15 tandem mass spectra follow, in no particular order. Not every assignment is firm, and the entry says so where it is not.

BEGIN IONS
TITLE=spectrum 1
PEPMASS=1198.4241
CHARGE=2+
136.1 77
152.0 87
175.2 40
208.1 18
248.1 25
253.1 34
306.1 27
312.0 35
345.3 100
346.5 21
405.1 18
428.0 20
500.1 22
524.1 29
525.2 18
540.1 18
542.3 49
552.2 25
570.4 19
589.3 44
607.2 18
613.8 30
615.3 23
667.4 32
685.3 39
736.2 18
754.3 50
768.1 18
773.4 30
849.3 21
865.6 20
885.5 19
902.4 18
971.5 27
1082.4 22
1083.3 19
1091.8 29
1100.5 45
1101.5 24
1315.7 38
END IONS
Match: unassigned

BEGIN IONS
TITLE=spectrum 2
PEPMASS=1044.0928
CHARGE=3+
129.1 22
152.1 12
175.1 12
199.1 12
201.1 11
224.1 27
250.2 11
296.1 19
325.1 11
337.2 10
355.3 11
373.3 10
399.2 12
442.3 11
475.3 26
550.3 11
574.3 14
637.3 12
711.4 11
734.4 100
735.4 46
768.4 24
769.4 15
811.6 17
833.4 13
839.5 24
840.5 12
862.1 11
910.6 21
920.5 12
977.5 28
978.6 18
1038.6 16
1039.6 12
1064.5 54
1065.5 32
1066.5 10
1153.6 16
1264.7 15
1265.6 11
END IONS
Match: unknown

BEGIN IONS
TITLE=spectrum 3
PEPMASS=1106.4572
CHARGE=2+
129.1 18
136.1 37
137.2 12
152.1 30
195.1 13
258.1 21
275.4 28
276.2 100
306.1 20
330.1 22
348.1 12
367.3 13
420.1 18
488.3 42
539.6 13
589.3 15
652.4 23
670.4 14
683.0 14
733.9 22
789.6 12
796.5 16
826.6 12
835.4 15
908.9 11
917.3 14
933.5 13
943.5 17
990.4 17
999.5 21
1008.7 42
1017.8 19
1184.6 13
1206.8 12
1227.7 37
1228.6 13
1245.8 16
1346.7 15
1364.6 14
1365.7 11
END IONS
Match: no reliable match

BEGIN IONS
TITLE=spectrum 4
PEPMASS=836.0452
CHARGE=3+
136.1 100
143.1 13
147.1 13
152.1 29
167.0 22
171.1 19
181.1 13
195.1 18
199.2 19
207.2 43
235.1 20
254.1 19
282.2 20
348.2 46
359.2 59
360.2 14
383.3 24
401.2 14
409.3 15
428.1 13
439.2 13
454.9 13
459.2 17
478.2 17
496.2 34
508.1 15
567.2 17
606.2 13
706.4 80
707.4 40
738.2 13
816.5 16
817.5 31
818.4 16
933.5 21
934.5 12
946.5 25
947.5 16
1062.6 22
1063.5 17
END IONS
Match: no reliable match

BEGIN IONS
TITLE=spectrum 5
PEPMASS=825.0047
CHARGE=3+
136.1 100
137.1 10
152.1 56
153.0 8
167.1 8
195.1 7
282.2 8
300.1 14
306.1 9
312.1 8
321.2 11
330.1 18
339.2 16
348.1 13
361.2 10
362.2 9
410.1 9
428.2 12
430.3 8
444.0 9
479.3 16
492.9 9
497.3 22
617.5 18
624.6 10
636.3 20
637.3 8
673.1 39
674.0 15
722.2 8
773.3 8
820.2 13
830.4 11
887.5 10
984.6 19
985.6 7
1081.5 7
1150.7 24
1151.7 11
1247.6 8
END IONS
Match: AS[Phospho]PTGTPGTT[Phospho]PPPS[Phospho]PGGGVGGAAWR
Conf.: very weak
Alternative assignments: ASPTGT[Phospho]PGTT[Phospho]PPPS[Phospho]PGGGVGGAAWR (very weak); AS[Phospho]PTGTPGT[Phospho]TPPPS[Phospho]PGGGVGGAAWR (very weak); ASPTGT[Phospho]PGT[Phospho]TPPPS[Phospho]PGGGVGGAAWR (very weak)
Fragment annotation, assuming the first: b4-H3PO4 at 339.2, y2 at 361.2, y11++ at 492.9, b6-H3PO4 at 497.3, y6 at 617.5, y14-H3PO4++ at 624.6, y15-H3PO4++ or y14++ at 673.1, y15++ at 722.2, y9 at 830.4, y10 at 887.5, y11 at 984.6, y11 13C at 985.6, y14-H3PO4 at 1247.6

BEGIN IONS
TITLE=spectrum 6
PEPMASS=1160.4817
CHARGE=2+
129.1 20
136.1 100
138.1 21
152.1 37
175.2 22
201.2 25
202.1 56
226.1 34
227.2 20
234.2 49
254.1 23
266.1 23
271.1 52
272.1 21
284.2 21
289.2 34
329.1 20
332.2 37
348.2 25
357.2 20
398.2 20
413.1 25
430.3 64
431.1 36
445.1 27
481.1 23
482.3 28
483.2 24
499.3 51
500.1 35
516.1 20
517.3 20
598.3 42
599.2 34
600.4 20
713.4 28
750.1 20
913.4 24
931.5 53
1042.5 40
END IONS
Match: no confident match

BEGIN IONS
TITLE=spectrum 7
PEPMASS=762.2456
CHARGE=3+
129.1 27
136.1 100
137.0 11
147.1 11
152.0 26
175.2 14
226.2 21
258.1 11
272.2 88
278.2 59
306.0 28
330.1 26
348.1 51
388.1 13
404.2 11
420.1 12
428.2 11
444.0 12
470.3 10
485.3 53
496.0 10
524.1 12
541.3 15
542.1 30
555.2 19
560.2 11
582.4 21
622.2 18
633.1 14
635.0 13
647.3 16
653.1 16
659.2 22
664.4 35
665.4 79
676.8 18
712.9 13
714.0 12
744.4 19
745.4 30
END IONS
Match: no peptide assigned

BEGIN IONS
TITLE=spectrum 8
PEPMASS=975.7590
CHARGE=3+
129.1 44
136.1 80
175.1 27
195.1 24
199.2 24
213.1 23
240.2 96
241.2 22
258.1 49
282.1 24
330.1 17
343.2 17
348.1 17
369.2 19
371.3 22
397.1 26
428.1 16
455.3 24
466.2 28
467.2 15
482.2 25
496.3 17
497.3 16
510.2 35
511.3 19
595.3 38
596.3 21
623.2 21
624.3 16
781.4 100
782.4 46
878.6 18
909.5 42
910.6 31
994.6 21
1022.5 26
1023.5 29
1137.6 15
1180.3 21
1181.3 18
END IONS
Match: no peptide assigned

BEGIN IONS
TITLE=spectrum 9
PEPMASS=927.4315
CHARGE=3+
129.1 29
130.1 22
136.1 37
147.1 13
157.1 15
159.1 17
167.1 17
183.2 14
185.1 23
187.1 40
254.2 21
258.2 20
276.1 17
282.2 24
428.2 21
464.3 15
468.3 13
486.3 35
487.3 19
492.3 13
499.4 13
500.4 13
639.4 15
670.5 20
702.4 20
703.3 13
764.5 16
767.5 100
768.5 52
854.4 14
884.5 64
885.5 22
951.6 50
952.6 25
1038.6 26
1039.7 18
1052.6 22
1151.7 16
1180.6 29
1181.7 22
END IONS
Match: DVSDERLS[Phospho]PAKS[Phospho]PSLSPSPPSPIEK
Conf.: weak
Alternative assignments: DVSDERLS[Phospho]PAKSPS[Phospho]LSPSPPSPIEK (very weak); DVSDERLS[Phospho]PAKSPSLS[Phospho]PSPPSPIEK (very weak); DVS[Phospho]DERLSPAKS[Phospho]PSLSPSPPSPIEK (very weak)
Fragment annotation, assuming the first: y1-H2O at 129.1, y1 at 147.1, a2 at 187.1, y2-H2O at 258.2, y2 at 276.1, y4-H2O at 468.3, y4 at 486.3, y6 at 670.5, b6 at 702.4, y7 at 767.5, y7 13C at 768.5, y8 at 854.4, b8-H3PO4 at 884.5, b8-H3PO4 13C at 885.5, y9 at 951.6, y9 13C at 952.6, y10 at 1038.6, y10 13C at 1039.7, b10-H3PO4 at 1052.6, y11 at 1151.7, b11-H3PO4 at 1180.6, b11-H3PO4 13C at 1181.7

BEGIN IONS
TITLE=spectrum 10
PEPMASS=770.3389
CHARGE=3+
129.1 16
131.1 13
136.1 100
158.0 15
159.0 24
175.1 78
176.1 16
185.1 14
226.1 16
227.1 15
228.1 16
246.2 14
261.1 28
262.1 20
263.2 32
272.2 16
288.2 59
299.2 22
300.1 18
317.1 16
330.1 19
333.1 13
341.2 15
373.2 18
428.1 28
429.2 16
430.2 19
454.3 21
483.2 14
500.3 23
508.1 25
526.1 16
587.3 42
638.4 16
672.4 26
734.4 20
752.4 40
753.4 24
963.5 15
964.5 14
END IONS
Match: no peptide assigned

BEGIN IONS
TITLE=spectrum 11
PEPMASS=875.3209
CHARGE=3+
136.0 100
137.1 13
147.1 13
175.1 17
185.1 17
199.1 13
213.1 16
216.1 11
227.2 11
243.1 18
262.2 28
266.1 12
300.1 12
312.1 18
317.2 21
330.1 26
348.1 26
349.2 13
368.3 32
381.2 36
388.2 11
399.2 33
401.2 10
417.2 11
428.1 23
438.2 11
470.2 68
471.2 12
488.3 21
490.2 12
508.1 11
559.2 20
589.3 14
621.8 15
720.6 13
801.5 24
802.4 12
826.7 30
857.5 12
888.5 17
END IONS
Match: not identified

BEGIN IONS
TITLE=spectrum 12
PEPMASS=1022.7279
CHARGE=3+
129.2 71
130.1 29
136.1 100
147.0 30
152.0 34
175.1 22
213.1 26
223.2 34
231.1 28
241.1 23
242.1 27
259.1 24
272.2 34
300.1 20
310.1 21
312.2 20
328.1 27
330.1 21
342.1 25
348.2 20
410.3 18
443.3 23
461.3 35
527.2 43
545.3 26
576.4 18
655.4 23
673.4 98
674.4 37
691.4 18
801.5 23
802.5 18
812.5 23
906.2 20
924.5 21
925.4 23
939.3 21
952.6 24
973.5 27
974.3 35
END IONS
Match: no peptide assigned

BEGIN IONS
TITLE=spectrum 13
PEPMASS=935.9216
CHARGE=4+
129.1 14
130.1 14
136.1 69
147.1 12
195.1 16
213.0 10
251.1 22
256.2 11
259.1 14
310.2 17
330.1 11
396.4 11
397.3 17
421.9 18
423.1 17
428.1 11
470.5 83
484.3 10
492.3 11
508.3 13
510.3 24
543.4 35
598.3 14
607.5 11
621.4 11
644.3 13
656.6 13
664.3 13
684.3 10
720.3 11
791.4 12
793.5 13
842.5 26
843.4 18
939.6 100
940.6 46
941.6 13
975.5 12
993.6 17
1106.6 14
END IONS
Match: no reliable match

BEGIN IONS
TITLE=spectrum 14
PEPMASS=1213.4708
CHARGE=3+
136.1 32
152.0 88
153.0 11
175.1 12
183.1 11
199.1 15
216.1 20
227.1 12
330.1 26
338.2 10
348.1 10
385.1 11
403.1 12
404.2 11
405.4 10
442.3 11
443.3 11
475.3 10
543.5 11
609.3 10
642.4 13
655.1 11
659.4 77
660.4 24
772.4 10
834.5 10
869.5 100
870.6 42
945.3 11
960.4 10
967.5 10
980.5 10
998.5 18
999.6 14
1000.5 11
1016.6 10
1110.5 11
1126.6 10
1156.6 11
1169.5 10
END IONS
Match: unknown

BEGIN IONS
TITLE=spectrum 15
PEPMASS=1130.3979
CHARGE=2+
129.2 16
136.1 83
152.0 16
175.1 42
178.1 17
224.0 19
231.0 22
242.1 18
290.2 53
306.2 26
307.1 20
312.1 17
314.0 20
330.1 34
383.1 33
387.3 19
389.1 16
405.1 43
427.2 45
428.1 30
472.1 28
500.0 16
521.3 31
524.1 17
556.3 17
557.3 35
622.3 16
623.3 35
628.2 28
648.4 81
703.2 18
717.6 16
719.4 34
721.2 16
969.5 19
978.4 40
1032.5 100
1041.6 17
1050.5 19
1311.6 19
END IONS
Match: not identified

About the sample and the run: The sample under study is from Mus musculus. Acquisition instrument: Orbitrap Fusion Lumos. Fragment m/z values are accurate only to about 0.5.